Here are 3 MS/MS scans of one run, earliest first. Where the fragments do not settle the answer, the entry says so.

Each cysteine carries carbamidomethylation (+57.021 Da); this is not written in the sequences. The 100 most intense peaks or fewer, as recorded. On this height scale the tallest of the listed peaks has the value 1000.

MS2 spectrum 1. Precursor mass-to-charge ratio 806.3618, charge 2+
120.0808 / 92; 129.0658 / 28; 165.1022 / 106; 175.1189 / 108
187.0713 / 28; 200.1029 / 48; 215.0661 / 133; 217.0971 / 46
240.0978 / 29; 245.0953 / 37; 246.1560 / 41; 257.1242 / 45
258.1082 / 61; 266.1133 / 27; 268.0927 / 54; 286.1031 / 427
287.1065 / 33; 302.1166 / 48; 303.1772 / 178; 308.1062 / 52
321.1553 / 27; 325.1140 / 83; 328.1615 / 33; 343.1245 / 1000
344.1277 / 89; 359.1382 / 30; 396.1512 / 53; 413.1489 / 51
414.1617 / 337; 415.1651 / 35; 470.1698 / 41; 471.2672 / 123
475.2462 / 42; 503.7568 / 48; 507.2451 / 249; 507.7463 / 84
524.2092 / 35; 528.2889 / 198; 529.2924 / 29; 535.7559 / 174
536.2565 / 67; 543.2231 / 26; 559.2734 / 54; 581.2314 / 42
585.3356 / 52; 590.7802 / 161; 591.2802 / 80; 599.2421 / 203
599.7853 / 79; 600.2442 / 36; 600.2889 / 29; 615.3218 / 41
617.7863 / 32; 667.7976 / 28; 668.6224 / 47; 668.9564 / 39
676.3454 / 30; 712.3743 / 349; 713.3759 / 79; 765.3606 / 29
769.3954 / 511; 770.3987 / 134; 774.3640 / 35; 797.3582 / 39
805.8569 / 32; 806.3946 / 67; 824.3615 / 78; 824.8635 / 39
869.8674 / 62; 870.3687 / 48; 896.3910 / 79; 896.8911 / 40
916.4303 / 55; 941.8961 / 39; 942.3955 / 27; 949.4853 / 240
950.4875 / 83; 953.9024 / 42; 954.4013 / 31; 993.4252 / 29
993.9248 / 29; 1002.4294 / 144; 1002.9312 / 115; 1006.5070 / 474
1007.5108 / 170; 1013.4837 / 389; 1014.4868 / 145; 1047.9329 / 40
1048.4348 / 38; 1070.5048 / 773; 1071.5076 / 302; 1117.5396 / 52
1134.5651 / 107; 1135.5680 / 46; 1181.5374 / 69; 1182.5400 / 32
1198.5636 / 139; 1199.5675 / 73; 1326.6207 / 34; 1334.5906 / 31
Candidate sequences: {"[Formyl]-GEAGAQGPM[Oxidation]GPSGPAGAR": 0.80}
Annotation: 175.1189 = y1, 246.1560 = y2, 303.1772 = y3, 471.2672 = y5, 528.2889 = y6, 615.3218 = y7, 712.3743 = y8, 769.3954 = y9, 916.4303 = y10, 1013.4837 = y11, 507.2451 = y11²⁺, 1070.5048 = y12, 535.7559 = y12²⁺, 1198.5636 = y13, 599.7853 = y13²⁺, 1326.6207 = y15, 215.0661 = b2, 286.1031 = b3, 343.1245 = b4, 414.1617 = b5, 599.2421 = b7, 949.4853 = y11-CH4SO, 475.2462 = y11-CH4SO²⁺, 1006.5070 = y12-CH4SO, 503.7568 = y12-CH4SO²⁺, 1134.5651 = y13-CH4SO, 1181.5374 = y13-NH3, 590.7802 = y13-H2O²⁺, 268.0927 = b3-H2O, 325.1140 = b4-H2O, 396.1512 = b5-H2O, 524.2092 = b6-H2O, 581.2314 = b7-H2O, 187.0713 = a2, 258.1082 = a3, 774.3640 = parent-CH4SO²⁺, 797.3582 = parent-H2O²⁺, 129.0658 = int(AG), 200.1029 = int(AQ), 245.0953 = int(PM[Oxidation]), 257.1242 = int(GAQ), 302.1166 = int(GPM[Oxidation]), 328.1615 = int(AGAQ), 359.1382 = int(GPM[Oxidation]G), 543.2231 = int(PM[Oxidation]GPSG), 287.1065 = b3 isotope, 344.1277 = b4 isotope, 415.1651 = b5 isotope, 507.7463 = y11²⁺ isotope, 529.2924 = y6 isotope, 536.2565 = y12²⁺ isotope, 591.2802 = y13-H2O²⁺ isotope, 600.2442 = b7 isotope, 600.2889 = y13²⁺ isotope, 713.3759 = y8 isotope, 770.3987 = y9 isotope, 950.4875 = y11-CH4SO isotope, 1007.5108 = y12-CH4SO isotope, 1014.4868 = y11 isotope, 1071.5076 = y12 isotope, 1135.5680 = y13-CH4SO isotope, 1182.5400 = y13-NH3 isotope, 1199.5675 = y13 isotope

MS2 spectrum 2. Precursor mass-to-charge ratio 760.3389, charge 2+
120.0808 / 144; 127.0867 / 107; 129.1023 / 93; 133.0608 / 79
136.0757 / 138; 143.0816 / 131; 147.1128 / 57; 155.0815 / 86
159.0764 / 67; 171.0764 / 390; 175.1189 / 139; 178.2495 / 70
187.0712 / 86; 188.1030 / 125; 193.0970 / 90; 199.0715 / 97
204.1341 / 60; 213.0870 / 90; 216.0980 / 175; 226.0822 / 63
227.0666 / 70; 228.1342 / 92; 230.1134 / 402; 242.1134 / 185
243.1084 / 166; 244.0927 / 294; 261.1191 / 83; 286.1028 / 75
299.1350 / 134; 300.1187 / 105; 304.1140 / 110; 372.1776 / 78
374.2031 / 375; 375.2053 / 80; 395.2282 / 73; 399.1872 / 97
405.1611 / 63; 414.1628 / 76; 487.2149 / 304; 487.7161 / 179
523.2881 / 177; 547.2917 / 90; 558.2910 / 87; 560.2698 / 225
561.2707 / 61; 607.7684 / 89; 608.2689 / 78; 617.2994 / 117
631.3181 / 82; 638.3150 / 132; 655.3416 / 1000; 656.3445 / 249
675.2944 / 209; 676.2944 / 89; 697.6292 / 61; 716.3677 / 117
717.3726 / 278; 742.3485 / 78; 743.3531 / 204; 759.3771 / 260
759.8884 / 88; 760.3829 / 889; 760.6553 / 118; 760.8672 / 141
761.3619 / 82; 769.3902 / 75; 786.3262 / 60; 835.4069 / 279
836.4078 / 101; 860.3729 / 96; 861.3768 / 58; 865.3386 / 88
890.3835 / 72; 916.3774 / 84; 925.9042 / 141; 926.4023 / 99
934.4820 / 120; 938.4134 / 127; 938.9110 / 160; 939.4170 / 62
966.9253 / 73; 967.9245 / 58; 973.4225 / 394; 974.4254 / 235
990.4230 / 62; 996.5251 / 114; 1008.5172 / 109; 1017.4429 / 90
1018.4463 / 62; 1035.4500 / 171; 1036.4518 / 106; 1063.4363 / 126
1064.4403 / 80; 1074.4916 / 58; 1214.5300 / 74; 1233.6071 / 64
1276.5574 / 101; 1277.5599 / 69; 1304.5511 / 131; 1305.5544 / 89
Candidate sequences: {"STDTSCVNPPTVQN": 0.99}
Theoretical neutral mass: 1518.6620 Da
Backbone bonds with an ion: 7 of 13
Protein match: Complement factor H-related protein 1 (CFHR1, Q03591)
Residues the ladder does not order: S1-D3, S5-V7, P10-V12
Annotation: 133.0608 = y1, 261.1191 = y2, 558.2910 = y5, 655.3416 = y6, 769.3902 = y7, 304.1140 = b3, 405.1611 = b4, 865.3386 = b8, 243.1084 = y2-H2O, 244.0927 = y2-NH3, 638.3150 = y6-NH3, 171.0764 = b2-H2O, 286.1028 = b3-H2O, 395.2282 = int(PPTV), 523.2881 = int(PPTVQ), 656.3445 = y6 isotope

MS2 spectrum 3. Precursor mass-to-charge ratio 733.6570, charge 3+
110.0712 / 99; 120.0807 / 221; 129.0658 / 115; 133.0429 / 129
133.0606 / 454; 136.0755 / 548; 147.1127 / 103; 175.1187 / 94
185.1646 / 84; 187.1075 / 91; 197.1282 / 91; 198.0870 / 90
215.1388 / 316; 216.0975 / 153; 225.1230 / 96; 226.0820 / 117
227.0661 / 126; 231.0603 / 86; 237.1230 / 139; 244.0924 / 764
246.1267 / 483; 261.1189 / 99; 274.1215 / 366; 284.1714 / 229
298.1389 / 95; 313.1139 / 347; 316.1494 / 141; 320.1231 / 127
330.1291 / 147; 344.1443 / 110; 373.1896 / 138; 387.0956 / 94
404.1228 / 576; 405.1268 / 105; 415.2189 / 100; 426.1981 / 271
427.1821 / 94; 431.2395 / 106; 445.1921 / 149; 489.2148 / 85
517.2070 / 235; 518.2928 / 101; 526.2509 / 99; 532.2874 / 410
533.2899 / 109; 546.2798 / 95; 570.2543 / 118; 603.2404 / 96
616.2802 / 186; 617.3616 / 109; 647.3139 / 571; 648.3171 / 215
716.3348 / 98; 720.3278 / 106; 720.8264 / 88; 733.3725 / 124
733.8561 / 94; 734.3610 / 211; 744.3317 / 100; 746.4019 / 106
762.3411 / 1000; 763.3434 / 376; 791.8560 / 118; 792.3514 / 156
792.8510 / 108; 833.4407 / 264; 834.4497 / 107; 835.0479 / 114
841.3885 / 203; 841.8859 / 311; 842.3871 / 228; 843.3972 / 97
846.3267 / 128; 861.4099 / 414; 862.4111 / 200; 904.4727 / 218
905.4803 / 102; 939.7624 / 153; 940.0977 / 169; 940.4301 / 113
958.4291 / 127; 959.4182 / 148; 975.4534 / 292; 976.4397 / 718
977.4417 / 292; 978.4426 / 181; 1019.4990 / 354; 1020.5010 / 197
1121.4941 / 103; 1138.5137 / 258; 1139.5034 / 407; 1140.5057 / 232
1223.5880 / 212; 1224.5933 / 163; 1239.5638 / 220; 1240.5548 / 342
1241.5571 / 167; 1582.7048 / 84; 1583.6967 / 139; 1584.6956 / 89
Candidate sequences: {"DQCIVDDITYN[Deamidated]VN[Deamidated]DTFHK": 0.85, "DQCIVDDITYNVN[Deamidated]DTFHK picked at isotope +1": 0.05}
Theoretical neutral mass: 2197.9474 Da
Backbone bonds with an ion: 15 of 17
Protein match: Fibronectin (FN1, P02751)
Residues the ladder does not order: D1-Q2
Annotation (top candidate): 147.1127 = y1, 284.1714 = y2, 431.2395 = y3, 532.2874 = y4, 647.3139 = y5, 762.3411 = y6, 861.4099 = y7, 976.4397 = y8, 1139.5034 = y9, 570.2543 = y9²⁺, 1240.5548 = y10, 1583.6967 = y13, 792.3514 = y13²⁺, 841.8859 = y14²⁺, 244.0924 = b2, 404.1228 = b3, 517.2070 = b4, 616.2802 = b5, 846.3267 = b7, 959.4182 = b8, 744.3317 = y6-H2O, 958.4291 = y8-H2O, 1121.4941 = y9-H2O, 226.0820 = b2-H2O, 227.0661 = b2-NH3, 387.0956 = b3-NH3, 216.0975 = a2, 489.2148 = a4, 197.1282 = int(IT-H2O), 215.1388 = int(IT), 231.0603 = int(DD), 246.1267 = int(CI-CO), 274.1215 = int(CI), 330.1291 = int(VDD), 344.1443 = int(DDI), 373.1896 = int(CIV), 445.1921 = int(DDIT), 110.0712 = imm H, 120.0807 = imm F, 133.0429 = imm C(cam), 136.0755 = imm Y, 405.1268 = b3 isotope, 533.2899 = y4 isotope, 648.3171 = y5 isotope, 763.3434 = y6 isotope, 792.8510 = y13²⁺ isotope, 842.3871 = y14²⁺ isotope, 862.4111 = y7 isotope, 977.4417 = y8 isotope, 978.4426 = y8 2nd isotope, 1140.5057 = y9 isotope, 1241.5571 = y10 isotope, 1584.6956 = y13 isotope

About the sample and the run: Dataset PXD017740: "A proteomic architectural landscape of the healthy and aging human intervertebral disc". The sample was prepared from Homo sapiens. Enzymatic digestion was performed using trypsin. The mass spectrometer used was Orbitrap Fusion Lumos, with HCD as the fragmentation method.